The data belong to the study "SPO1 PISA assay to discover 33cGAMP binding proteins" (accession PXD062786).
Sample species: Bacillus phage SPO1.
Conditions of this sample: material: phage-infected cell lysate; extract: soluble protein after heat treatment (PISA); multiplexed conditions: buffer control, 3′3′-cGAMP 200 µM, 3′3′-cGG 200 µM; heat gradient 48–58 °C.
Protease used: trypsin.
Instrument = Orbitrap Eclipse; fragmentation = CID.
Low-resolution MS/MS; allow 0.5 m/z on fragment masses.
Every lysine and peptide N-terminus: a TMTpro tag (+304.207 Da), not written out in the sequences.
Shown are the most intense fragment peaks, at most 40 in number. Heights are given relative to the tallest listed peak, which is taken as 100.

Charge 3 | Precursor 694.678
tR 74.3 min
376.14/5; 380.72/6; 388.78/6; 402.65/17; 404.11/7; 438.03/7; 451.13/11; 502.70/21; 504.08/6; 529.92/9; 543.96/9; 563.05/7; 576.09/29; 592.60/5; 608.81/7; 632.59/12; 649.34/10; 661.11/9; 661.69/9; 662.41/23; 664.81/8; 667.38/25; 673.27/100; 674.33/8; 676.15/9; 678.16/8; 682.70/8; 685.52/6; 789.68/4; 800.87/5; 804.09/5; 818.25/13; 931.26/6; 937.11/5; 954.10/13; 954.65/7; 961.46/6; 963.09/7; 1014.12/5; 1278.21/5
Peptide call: GFGTHAEM(+15.99)LQGETLDR
Posterior probability: 0.99
Elemental formula: C82[13C]7H141N23[15N]2O30S
Monoisotopic mass: 2081.0172 Da
Explained intensity: 53%
Backbone bonds with an ion: 7 of 15
Peak annotations: {"402.65": "b(5)++", "502.70": "b(7)++", "504.08": "y(4)", "576.09": "b(8)++", "632.59": "b(9)++", "649.34": "b(4)-H2O", "667.38": "b(4)", "673.27": "y(6)-NH3", "674.33": "y(6)-NH3 isotope", "818.25": "y(7)", "954.65": "b(15)++"}